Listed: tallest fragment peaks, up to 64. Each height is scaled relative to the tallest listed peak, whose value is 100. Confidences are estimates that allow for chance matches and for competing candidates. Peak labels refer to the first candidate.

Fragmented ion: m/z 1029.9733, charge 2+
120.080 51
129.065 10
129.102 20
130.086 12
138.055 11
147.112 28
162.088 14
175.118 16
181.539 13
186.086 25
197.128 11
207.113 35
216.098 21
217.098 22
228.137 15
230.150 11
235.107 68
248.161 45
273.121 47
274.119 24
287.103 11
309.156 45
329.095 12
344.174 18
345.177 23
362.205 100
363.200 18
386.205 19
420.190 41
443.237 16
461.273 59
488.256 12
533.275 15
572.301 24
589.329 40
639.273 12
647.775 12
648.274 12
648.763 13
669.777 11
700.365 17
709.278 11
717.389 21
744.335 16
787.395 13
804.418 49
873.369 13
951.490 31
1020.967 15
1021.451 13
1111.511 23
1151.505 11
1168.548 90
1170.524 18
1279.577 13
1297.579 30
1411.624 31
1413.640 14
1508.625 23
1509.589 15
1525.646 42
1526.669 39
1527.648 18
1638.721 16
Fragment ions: 147.112 (y1 +K) | 248.161 (y2 +T) | 362.205 (y3 +N) | 461.273 (y4 +V) | 589.329 (y5 +Q) | 717.389 (y6 +Q) | 804.418 (y7 +S) | 951.490 (y8 +F) | 1111.511 (y9 +C[Carbamidomethyl]) | 1168.548 (y10 +G) | 1297.579 (y11 +E) | 1411.624 (y12 +N) | 235.107 (b2 +FS) | 129.102 (y1-H2O) | 130.086 (y1-NH3) | 230.150 (y2-H2O) | 345.177 (y3-NH3) | 572.301 (y5-NH3) | 700.365 (y6-NH3) | 787.395 (y7-NH3) | 1151.505 (y10-NH3) | 1279.577 (y11-H2O) | 1508.625 (y13-NH3) | 217.098 (b2-H2O) | 274.119 (b3-H2O) | 744.335 (b7-H2O) | 873.369 (b8-H2O) | 207.113 (a2) | 1020.967 (p-H2O^2) | 1021.451 (p-NH3^2) | 216.098 (int. SQ) | 120.080 (imm. F)
Ranking:
- FSGELNNEGC[Carbamidomethyl]FSQQVNTK (0.90)
PTMs: carbamidomethylation on C10 | Molecular formula: C86H131N25O32S | Calculated monoisotopic mass: 2057.9113 Da | Intensity explained: 62% | Bonds covered: 13 of 17 | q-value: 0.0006 | From protein: Alpha-2-macroglobulin (A2M, Q7SIH1) | Species: Bos taurus | Residues the ladder does not order: F1-S2, G3-N6

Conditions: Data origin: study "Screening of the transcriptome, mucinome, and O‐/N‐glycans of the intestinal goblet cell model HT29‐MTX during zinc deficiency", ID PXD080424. Source organism: Homo sapiens. Enzymatic digestion was performed using trypsin. The measurements used Orbitrap Eclipse as the mass spectrometer and HCD for fragmentation.